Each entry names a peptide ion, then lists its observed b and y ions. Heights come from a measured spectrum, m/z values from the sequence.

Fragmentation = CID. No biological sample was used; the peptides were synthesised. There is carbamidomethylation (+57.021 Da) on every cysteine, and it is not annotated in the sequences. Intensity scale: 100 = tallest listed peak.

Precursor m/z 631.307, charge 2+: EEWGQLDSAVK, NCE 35
246.181 (8) "y2"
259.092 (6) "b2"
260.142 (1) "y5^2"
317.218 (4) "y3"
380.714 (1) "y7^2"
404.250 (32) "y4"
409.224 (3) "y8^2"
445.172 (5) "b3"
502.193 (100) "b4"
502.264 (100) "y9^2"
519.277 (54) "y5"
743.336 (7) "b6"
760.420 (16) "y7"
817.441 (57) "y8"
858.363 (4) "b7"
945.395 (1) "b8"
1003.521 (30) "y9"
1016.432 (2) "b9"
1115.500 (15) "b10"
1132.563 (1) "y10"

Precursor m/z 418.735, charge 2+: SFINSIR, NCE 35
175.119 (2) "y1"
235.108 (44) "b2"
245.143 (1) "y4^2"
288.203 (3) "y2"
301.685 (8) "y5^2"
348.192 (14) "b3"
375.219 (11) "y6^2"
375.235 (11) "y3"
462.235 (4) "b4"
489.278 (39) "y4"
549.267 (1) "b5"
602.362 (100) "y5"
662.351 (1) "b6"
749.430 (1) "y6"

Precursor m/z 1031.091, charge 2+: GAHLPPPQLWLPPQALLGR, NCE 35
345.224 (1) "y3"
379.209 (6) "b4"
456.259 (1) "b9^2"
458.309 (1) "y4"
476.262 (2) "b5"
529.346 (1) "y5"
549.298 (1) "b10^2"
573.314 (1) "b6"
654.367 (1) "b12^2"
657.404 (1) "y6"
670.367 (1) "b7"
696.411 (1) "y12^2"
702.893 (1) "b13^2"
744.938 (3) "y13^2"
754.457 (1) "y7"
793.464 (2) "y14^2"
798.426 (1) "b8"
802.441 (1) "b15^2"
841.991 (100) "y15^2"
851.510 (18) "y8"
858.983 (1) "b16^2"
898.533 (7) "y16^2"
911.510 (1) "b9"
915.525 (1) "b17^2"
964.594 (3) "y9"
967.062 (2) "y17^2"
1002.581 (1) "y18^2"
1097.589 (2) "b10"
1150.673 (3) "y10"
1210.673 (8) "b11"
1263.757 (2) "y11"
1307.726 (1) "b12"
1391.816 (1) "y12"
1404.779 (1) "b13"
1488.869 (2) "y13"
1532.837 (1) "b14"
1585.921 (4) "y14"
1603.874 (1) "b15"
1682.974 (21) "y15"
1716.958 (1) "b16"
1796.058 (1) "y16"
1830.042 (1) "b17"
1887.064 (1) "b18"
1933.117 (1) "y17"

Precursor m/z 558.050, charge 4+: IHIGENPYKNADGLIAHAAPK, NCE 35
158.105 (1) "y3^2"
175.104 (1) "y5^3"
211.132 (1) "b4^2"
244.166 (4) "y2"
251.150 (17) "b2"
262.153 (3) "y5^2"
274.173 (1) "y8^3"
275.653 (1) "b5^2"
293.180 (1) "y9^3"
297.672 (2) "y6^2"
315.203 (2) "y3"
331.522 (1) "y10^3"
351.522 (1) "b9^3"
354.214 (6) "y7^2"
355.201 (1) "y11^3"
364.234 (6) "b3"
381.201 (1) "b7^2"
386.240 (3) "y4"
389.537 (1) "b10^3"
393.216 (1) "y12^3"
413.216 (1) "b11^3"
421.256 (1) "b4"
435.914 (1) "y13^3"
439.266 (9) "y9^2"
462.732 (1) "b8^2"
470.565 (1) "b13^3"
490.268 (1) "y14^3"
496.780 (1) "y10^2"
508.260 (2) "b14^3"
523.299 (9) "y5"
526.780 (1) "b9^2"
532.298 (3) "y11^2"
545.954 (2) "b15^3"
569.634 (1) "b16^3"
589.320 (4) "y12^2"
594.336 (15) "y6"
603.648 (2) "y17^3"
615.320 (3) "b17^3"
619.320 (1) "b11^2"
622.655 (29) "y18^3"
638.999 (6) "b18^3"
653.367 (5) "y13^2"
660.350 (100) "y19^3"
662.678 (10) "b19^3"
664.341 (3) "b6"
676.833 (6) "b12^2"
695.029 (2) "b20^3"
705.344 (13) "b13^2"
706.036 (6) "y20^3"
707.420 (8) "y7"
734.899 (1) "y14^2"
761.886 (22) "b14^2"
783.425 (4) "y15^2"
818.428 (3) "b15^2"
820.504 (1) "y8"
840.447 (2) "y16^2"
853.947 (1) "b16^2"
877.525 (1) "y9"
922.476 (1) "b17^2"
924.457 (2) "b8"
933.479 (1) "y18^2"
992.552 (1) "y10"
993.513 (2) "b19^2"
1042.040 (1) "b20^2"
1052.552 (1) "b9"
1063.589 (1) "y11"
1177.632 (1) "y12"

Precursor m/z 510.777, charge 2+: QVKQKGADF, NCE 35
166.086 (6) "y1"
228.134 (1) "b2"
269.137 (1) "y5^2"
281.113 (9) "y2"
306.695 (1) "b5^2"
333.166 (2) "y6^2"
335.206 (1) "b6^2"
352.150 (2) "y3"
356.229 (4) "b3"
397.214 (7) "y7^2"
409.172 (3) "y4"
428.238 (100) "b8^2"
446.748 (42) "y8^2"
484.288 (8) "b4"
537.267 (6) "y5"
612.383 (3) "b5"
665.325 (13) "y6"
669.404 (2) "b6"
740.441 (3) "b7"
793.420 (6) "y7"
855.468 (4) "b8"
892.489 (1) "y8"

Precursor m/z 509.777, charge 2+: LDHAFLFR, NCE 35
175.119 (1) "y1"
219.111 (1) "b4^2"
229.118 (1) "b2"
322.187 (5) "y2"
349.187 (1) "b6^2"
366.177 (13) "b3"
395.722 (100) "y6^2"
435.271 (8) "y3"
437.214 (11) "b4"
453.235 (10) "y7^2"
582.340 (28) "y4"
584.283 (5) "b5"
653.377 (30) "y5"
697.367 (4) "b6"
790.436 (5) "y6"
844.435 (3) "b7"
905.463 (1) "y7"

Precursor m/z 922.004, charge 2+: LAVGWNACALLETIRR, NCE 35
284.197 (4) "b3"
331.220 (1) "y2"
341.218 (2) "b4"
444.304 (3) "y3"
486.303 (4) "y8^2"
527.298 (9) "b5"
545.352 (36) "y4"
566.319 (3) "y9^2"
601.837 (15) "y10^2"
641.341 (12) "b6"
658.859 (17) "y11^2"
674.394 (7) "y5"
712.378 (10) "b7"
751.898 (32) "y12^2"
780.409 (54) "y13^2"
787.478 (13) "y6"
829.943 (55) "y14^2"
834.948 (5) "b15^2"
865.462 (27) "y15^2"
872.408 (8) "b8"
900.562 (100) "y7"
943.445 (6) "b9"
971.600 (16) "y8"
1056.530 (10) "b10"
1131.630 (9) "y9"
1169.614 (7) "b11"
1202.667 (9) "y10"
1298.656 (9) "b12"
1316.710 (8) "y11"
1399.704 (1) "b13"
1502.790 (1) "y12"
1512.788 (2) "b14"
1559.811 (4) "y13"
1658.880 (1) "y14"
1668.889 (56) "b15"

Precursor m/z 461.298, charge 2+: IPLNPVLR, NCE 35
175.119 (1) "y1"
211.144 (7) "b2"
242.666 (1) "y4^2"
288.203 (1) "y2"
299.687 (1) "y5^2"
324.228 (2) "b3"
356.229 (1) "y6^2"
387.271 (1) "y3"
404.756 (100) "y7^2"
438.271 (8) "b4"
484.324 (18) "y4"
535.324 (1) "b5"
598.367 (14) "y5"
634.392 (1) "b6"
711.451 (17) "y6"
747.476 (1) "b7"
808.504 (7) "y7"

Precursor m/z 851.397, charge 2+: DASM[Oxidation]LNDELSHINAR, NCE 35
246.156 (3) "y2"
274.103 (1) "b3"
360.199 (32) "y3"
421.139 (6) "b4"
470.254 (5) "y8^2"
473.283 (34) "y4"
534.223 (8) "b5"
584.789 (7) "y10^2"
610.342 (56) "y5"
615.259 (1) "b11^2"
641.331 (10) "y11^2"
648.266 (6) "b6"
697.374 (100) "y6"
714.849 (14) "y12^2"
758.365 (39) "y13^2"
763.293 (12) "b7"
764.341 (5) "b14^2"
793.883 (62) "y14^2"
810.458 (100) "y7"
892.335 (7) "b8"
939.501 (49) "y8"
1005.419 (8) "b9"
1054.528 (36) "y9"
1092.451 (8) "b10"
1168.571 (61) "y10"
1229.510 (16) "b11"
1281.655 (22) "y11"
1342.594 (31) "b12"
1428.690 (2) "y12"
1456.637 (8) "b13"
1515.722 (1) "y13"
1527.674 (12) "b14"
1586.759 (1) "y14"

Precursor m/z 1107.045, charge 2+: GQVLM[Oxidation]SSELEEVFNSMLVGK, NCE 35
398.240 (4) "b4"
416.287 (13) "y4"
545.275 (8) "b5"
547.327 (9) "y5"
562.294 (2) "y10^2"
632.307 (6) "b6"
634.359 (17) "y6"
683.358 (6) "y12^2"
719.339 (5) "b7"
747.879 (1) "y13^2"
748.402 (35) "y7"
791.395 (2) "y14^2"
834.911 (5) "y15^2"
848.382 (11) "b8"
895.471 (100) "y8"
908.429 (9) "y16^2"
961.466 (21) "b9"
964.971 (11) "y17^2"
994.539 (45) "y9"
1014.505 (6) "y18^2"
1090.509 (21) "b10"
1123.582 (43) "y10"
1219.551 (19) "b11"
1252.624 (61) "y11"
1318.620 (41) "b12"
1365.708 (45) "y12"
1465.688 (19) "b13"
1494.751 (16) "y13"
1579.731 (9) "b14"
1581.783 (21) "y14"
1666.763 (5) "b15"
1668.815 (33) "y15"
1797.803 (9) "b16"
1815.850 (16) "y16"
1910.887 (11) "b17"
1928.934 (5) "y17"

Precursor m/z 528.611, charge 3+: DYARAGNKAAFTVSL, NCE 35
219.134 (22) "y2"
279.098 (2) "b2"
289.140 (1) "b5^2"
318.202 (1) "y3"
350.135 (1) "b3"
374.672 (1) "b7^2"
419.250 (2) "y4"
438.720 (1) "b8^2"
475.769 (3) "y9^2"
504.280 (1) "y10^2"
506.236 (5) "b4"
509.757 (8) "b10^2"
566.318 (4) "y5"
577.273 (2) "b5"
583.291 (9) "b11^2"
633.815 (6) "b12^2"
634.294 (6) "b6"
637.356 (1) "y6"
653.367 (9) "y13^2"
683.349 (100) "b13^2"
708.393 (1) "y7"
726.865 (59) "b14^2"
748.337 (1) "b7"
836.488 (1) "y8"
876.432 (1) "b8"
947.469 (1) "b9"
950.531 (1) "y9"
1007.552 (1) "y10"
1018.506 (1) "b10"
1078.589 (1) "y11"
1165.575 (1) "b11"
1234.690 (1) "y12"

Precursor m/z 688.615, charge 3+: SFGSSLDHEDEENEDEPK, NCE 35
235.108 (4) "b2"
244.166 (1) "y2"
292.129 (1) "b3"
309.142 (1) "y5^2"
366.164 (1) "y6^2"
373.208 (1) "y3"
379.161 (1) "b4"
416.185 (1) "b8^2"
430.685 (1) "y7^2"
466.193 (1) "b5"
480.707 (1) "b9^2"
488.235 (2) "y4"
495.207 (1) "y8^2"
538.220 (1) "b10^2"
552.720 (1) "y9^2"
579.277 (1) "b6"
602.741 (1) "b11^2"
617.241 (2) "y10^2"
617.278 (2) "y5"
667.263 (3) "b12^2"
685.771 (1) "y11^2"
694.304 (1) "b7"
724.284 (1) "b13^2"
731.321 (3) "y6"
743.284 (3) "y12^2"
788.805 (2) "b14^2"
799.826 (3) "y13^2"
831.363 (1) "b8"
843.342 (7) "y14^2"
846.319 (2) "b15^2"
860.363 (2) "y7"
886.858 (7) "y15^2"
910.840 (4) "b16^2"
915.369 (100) "y16^2"
959.367 (1) "b17^2"
960.406 (1) "b9"
988.903 (1) "y17^2"
989.406 (2) "y8"
1075.433 (1) "b10"
1104.433 (1) "y9"
1204.475 (1) "b11"
1233.475 (1) "y10"
1333.518 (1) "b12"
1370.534 (1) "y11"
1447.561 (1) "b13"

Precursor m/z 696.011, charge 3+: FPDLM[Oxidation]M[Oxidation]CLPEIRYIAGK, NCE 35
204.134 (2) "y2"
245.128 (7) "b2"
275.171 (9) "y3"
276.163 (4) "y5^2"
354.214 (3) "y6^2"
360.155 (16) "b3"
388.255 (4) "y4"
410.756 (33) "y7^2"
473.239 (14) "b4"
475.277 (4) "y8^2"
523.803 (55) "y9^2"
551.319 (11) "y5"
580.345 (15) "y10^2"
620.275 (14) "b5"
660.361 (52) "y11^2"
707.420 (7) "y6"
733.878 (20) "y12^2"
767.310 (10) "b6"
768.356 (10) "b12^2"
807.396 (50) "y13^2"
820.504 (19) "y7"
849.888 (13) "b13^2"
906.430 (28) "b14^2"
921.452 (100) "y15^2"
927.341 (16) "b7"
941.949 (13) "b15^2"
949.547 (7) "y8"
969.978 (21) "y16^2"
970.459 (42) "b16^2"
1040.425 (14) "b8"
1046.599 (32) "y9"
1137.478 (2) "b9"
1159.683 (3) "y10"
1266.520 (9) "b10"
1319.714 (1) "y11"
1379.604 (1) "b11"
1535.706 (1) "b12"